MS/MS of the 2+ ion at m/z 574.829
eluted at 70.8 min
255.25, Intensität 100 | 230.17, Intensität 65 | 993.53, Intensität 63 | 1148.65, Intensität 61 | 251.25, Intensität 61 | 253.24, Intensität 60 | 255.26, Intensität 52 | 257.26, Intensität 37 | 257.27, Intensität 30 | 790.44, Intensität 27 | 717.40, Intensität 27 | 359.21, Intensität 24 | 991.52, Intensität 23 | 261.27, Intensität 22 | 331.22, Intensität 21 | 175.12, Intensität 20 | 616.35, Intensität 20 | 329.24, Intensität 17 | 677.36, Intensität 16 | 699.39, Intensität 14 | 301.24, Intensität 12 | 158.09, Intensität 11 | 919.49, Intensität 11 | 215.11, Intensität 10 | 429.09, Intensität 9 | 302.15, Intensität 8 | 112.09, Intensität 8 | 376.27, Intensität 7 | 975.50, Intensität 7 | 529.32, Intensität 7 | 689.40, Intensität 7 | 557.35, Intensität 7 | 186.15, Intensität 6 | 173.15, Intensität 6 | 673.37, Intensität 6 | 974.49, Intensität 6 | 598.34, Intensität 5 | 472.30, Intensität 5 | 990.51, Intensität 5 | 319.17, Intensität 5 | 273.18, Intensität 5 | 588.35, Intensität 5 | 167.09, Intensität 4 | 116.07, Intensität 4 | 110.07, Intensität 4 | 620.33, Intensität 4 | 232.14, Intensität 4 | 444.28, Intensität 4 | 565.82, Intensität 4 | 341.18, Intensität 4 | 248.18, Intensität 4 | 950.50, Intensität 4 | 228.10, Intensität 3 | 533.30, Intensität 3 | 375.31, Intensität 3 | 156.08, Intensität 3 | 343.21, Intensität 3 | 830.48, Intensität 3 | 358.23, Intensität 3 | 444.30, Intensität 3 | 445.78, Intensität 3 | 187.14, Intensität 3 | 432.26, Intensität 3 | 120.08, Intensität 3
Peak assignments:
imm. R-NH3	112.09
y1-NH3	158.09
y1	175.12
y2-NH3	215.11
whole tag	230.17
y2	232.14
y3-NH3	302.15
y3	319.17
a1	331.22
b1	359.21
y4	432.26
a2	444.30
b2	472.30
b3	529.32
y5	533.30
prec-H2O²⁺	565.82
a4	588.35
b4-H2O	598.34
b4	616.35
y6	620.33
y7	677.36
a5	689.40
b5-H2O	699.39
b5	717.40
y8	790.44
b6	830.48
prec	1148.65
First choice: (+229.16)-EIGSTLSGR (confidence 99%)
PTMs: a TMT 6/10/11-plex tag on the N-terminus
Chemical formula: C45[13C]4H86N13[15N]O17
Monoisotopic mass: 1147.6400 Da
Intensity explained: 39%
Bond coverage: 8 of 8
Precursor neutral mass: 1147.643 Da

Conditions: Taxon: Cyprinodon variegatus. Sample conditions: run type: fraction series; material: liver; sex: male; TMT mix: 5 ethinyl estradiol 100 ng/L pools and 5 solvent control (DMSO) pools; time: 7 days exposure. Peptides were produced with trypsin as the protease. These spectra were measured on LTQ Orbitrap Elite.